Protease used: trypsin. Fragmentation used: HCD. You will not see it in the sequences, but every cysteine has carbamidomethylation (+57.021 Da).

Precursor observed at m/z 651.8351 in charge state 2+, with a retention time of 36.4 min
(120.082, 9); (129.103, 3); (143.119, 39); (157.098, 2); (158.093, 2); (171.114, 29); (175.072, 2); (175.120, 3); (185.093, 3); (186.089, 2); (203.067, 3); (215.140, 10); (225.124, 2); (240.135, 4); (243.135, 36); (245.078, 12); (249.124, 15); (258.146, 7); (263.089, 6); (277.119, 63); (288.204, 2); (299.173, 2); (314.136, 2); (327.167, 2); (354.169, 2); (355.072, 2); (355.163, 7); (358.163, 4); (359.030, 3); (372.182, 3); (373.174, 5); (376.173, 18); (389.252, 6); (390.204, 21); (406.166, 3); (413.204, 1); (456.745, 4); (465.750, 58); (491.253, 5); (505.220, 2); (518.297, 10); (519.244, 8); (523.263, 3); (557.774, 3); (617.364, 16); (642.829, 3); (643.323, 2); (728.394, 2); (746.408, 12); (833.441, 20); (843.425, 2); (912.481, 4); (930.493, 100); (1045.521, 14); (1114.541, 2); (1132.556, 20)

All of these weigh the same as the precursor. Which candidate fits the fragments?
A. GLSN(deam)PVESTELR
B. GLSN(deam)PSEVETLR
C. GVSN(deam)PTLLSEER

B
b and y ions that find a matching peak: 12 for A, 15 for B and 3 for C.

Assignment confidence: 99%
Ions assigned: 143.12 [a2]; 157.10 [internal PS-CO]; 158.09 [y1-NH3]; 171.11 [b2]; 175.07 [internal SN(deam)-CO]; 175.12 [y1]; 185.09 [internal PS]; 203.07 [internal SN(deam)]; 215.14 [internal TL]; 240.14 [b3-H2O]; 258.15 [b3]; 288.20 [y2]; 314.14 [internal PSE]; 355.16 [b4-H2O]; 358.16 [internal EVE]; 373.17 [b4]; 389.25 [y3]; 413.20 [internal LSN(deam)P]; 456.75 [y8-H2O^2+]; 465.75 [y8^2+]; 518.30 [y4]; 523.26 [y9^2+]; 557.77 [y10-H2O^2+]; 617.36 [y5]; 642.83 [prec-H2O^2+]; 643.32 [prec-NH3^2+]; 728.39 [y6-H2O]; 746.41 [y6]; 833.44 [y7]; 912.48 [y8-H2O]; 930.49 [y8]; 1045.52 [y9]; 1114.54 [y10-H2O]; 1132.56 [y10]